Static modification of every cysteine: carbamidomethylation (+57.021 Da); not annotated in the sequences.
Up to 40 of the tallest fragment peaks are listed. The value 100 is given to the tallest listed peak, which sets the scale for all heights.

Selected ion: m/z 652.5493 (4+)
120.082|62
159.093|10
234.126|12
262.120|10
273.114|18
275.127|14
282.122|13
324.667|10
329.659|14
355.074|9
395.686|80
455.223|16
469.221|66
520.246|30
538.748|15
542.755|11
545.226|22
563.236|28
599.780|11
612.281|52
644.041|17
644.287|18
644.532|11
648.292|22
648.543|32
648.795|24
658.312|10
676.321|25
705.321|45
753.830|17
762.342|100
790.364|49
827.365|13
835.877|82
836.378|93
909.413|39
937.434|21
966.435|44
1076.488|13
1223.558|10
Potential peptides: {"HHNSSLNFFNWFSDHNFAGSNK": "90%"}
Mods: none | Elemental formula: C118H155N35O34 | Theoretical neutral mass: 2606.1476 Da | Matched intensity: 91% | Cleavages seen: 9 of 21
Annotated peaks: 120.08 is immonium F; 159.09 is immonium W; 234.13 is internal-NF-CO; 262.12 is internal-NF; 273.11 is b5-H2O++; 275.13 is b2; 282.12 is b5++; 329.66 is b6-H2O++; 395.69 is b7++; 469.22 is b8++; 538.75 is y10++; 542.76 is b9++; 545.23 is b5-H2O; 563.24 is b5; 599.78 is b10++; 612.28 is y11++; 648.29 is precursor-NH3++++; 648.54 is precursor-NH3++++ iso1; 648.80 is precursor-NH3++++ iso2; 658.31 is b6-H2O; 676.32 is b6; 705.32 is y12++; 753.83 is y13-NH3++; 762.34 is y13++; 790.36 is b7; 827.37 is y14-NH3++; 835.88 is y14++; 836.38 is y14++ iso1; 909.41 is y15++; 937.43 is b8; 966.44 is y16++; 1076.49 is y10; 1223.56 is y11

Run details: The material is from Homo sapiens. The peptides come from proteins digested with trypsin. Fragmentation mode: HCD.